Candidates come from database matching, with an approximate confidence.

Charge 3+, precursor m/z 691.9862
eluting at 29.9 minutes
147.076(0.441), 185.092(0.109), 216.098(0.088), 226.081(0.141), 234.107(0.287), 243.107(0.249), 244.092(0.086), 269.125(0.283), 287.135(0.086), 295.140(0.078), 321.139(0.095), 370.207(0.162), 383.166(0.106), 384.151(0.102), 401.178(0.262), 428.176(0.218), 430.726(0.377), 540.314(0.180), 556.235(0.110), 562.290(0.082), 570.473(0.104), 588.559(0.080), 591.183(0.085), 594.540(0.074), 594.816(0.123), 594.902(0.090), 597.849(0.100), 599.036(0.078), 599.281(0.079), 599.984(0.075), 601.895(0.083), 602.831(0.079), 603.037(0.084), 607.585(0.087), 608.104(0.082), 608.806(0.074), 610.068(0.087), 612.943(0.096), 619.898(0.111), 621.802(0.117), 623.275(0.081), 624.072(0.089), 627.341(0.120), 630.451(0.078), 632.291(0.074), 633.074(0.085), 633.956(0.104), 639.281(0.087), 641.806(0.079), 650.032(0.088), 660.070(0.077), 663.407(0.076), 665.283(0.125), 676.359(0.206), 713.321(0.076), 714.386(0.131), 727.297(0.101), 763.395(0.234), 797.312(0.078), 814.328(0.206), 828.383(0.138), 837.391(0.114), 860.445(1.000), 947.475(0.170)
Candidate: GTQNPSQDQGNSPSGKGISSQ
Confidence in the match: 80%
Other candidates: GTQNPSQDQGNSPSGKGLSSQ 20%
Leucine and isoleucine cannot be told apart here.
Measured neutral mass: 2072.937 Da
Assignments (first sequence):
  860.445 y9
  147.076 y1
  430.726 y9(2+)
  234.107 y2
  269.125 b3-18
  401.178 b4
  243.107 int(QN)
  763.395 y8
  428.176 int(PSQD)
  676.359 y7
  540.314 int(PSGKGI)
  947.475 y10
  370.207 int(PSGK)
  828.383 y17-18(2+)
  837.391 y17(2+)
  556.235 int(PSQDQ)
  185.092 int(PS)
  383.166 b4-18
  384.151 b4-17
  321.139 y3
  216.098 y2-18
  287.135 b3
  244.092 int(QD)
  713.321 b7

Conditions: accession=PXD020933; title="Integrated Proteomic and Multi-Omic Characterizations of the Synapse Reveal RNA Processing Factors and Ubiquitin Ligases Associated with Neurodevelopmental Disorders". The study covers Homo sapiens and Mus musculus. Sample conditions: material: cortex; genotype: wild type; treatment: immunoprecipitation with anti-DDX3X; time: adult; extract: immunoprecipitate. The peptides come from proteins digested with trypsin. Acquisition: HCD on Q Exactive.